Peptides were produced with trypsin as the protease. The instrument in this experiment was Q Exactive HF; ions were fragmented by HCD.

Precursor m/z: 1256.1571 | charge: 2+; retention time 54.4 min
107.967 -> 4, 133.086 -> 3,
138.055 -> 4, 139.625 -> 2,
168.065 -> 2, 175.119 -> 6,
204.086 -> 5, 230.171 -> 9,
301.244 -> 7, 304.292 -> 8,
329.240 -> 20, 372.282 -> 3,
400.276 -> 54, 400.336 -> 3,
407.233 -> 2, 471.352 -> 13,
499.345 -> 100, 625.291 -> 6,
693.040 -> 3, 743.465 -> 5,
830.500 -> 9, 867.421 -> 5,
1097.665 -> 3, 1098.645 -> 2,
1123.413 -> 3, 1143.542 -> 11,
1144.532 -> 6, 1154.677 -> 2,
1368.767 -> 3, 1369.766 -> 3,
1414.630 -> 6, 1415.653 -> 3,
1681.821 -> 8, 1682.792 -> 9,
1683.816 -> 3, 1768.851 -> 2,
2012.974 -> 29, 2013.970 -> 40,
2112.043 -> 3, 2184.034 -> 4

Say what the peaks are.
  175.119 y1 +R
  625.291 y5
  867.421 y7 +LE
  1143.542 y9 +FE
  1414.630 y12 +GVD
  1681.821 y15 +PAV
  1768.851 y16 +S
  2012.974 y18 +PF
  2112.043 y19 +V
  329.240 b1 +[TMT6plex]-V
  400.276 b2 +A
  499.345 b3 +V
  743.465 b5 +PF
  830.500 b6 +S
  1097.665 b9 +PAV
  1154.677 b10 +G
  1368.767 b12 +VD
  301.244 a1
  372.282 a2
  471.352 a3
  230.171 cleaved tag
  1369.766 b12 M+1
  2013.970 y18 M+1

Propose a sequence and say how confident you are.
[TMT6plex]-VAVPFSPAVGVDFELESFSER (confident)

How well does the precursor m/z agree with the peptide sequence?
Using the theoretical m/z of 1256.1521, one obtains an error of +4.0 ppm.

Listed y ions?
y1, y5, y7, y9, y12, y15, y16, y18 and y19.

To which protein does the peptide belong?
Carboxypeptidase E (Cpe, P15087), residues 435 to 455.